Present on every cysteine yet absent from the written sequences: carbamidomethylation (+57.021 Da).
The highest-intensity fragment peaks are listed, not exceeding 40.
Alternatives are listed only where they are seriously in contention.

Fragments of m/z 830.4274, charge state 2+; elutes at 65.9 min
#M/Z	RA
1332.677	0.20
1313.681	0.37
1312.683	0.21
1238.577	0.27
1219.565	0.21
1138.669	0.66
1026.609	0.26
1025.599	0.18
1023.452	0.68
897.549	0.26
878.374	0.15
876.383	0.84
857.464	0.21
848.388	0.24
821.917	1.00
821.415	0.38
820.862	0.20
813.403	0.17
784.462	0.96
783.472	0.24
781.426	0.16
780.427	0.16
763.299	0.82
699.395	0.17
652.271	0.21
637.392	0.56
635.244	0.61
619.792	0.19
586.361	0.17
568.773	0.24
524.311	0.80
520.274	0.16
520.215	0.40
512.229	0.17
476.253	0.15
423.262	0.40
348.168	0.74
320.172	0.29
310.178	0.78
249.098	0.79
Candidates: {"[Glu->pyro-Glu]-EHVGDDQLFLTLYK": 0.70, "something else": 0.30}
Measured neutral mass: 1658.840 Da
Peak annotations:
| m/z | ion |
|---|---|
| 249.098 | b2 |
| 310.178 | y2 |
| 320.172 | a3 |
| 348.168 | b3 |
| 423.262 | y3 |
| 512.229 | b9++ |
| 520.215 | b5 |
| 524.311 | y4 |
| 568.773 | b10++ |
| 635.244 | b6 |
| 637.392 | y5 |
| 763.299 | b7 |
| 784.462 | y6 |
| 821.415 | precursor-H2O++ |
| 821.917 | precursor-NH3++ |
| 848.388 | a8 |
| 876.383 | b8 |
| 897.549 | y7 |
| 1023.452 | b9 |
| 1025.599 | y8 |
| 1219.565 | b11-H2O |
| 1312.683 | y11 |
| 1332.677 | b12-H2O |

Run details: Biological source: Adineta vaga. Experimental condition: material: whole animal soluble protein extract. The peptides come from proteins digested with trypsin. Acquisition instrument: timsTOF Pro.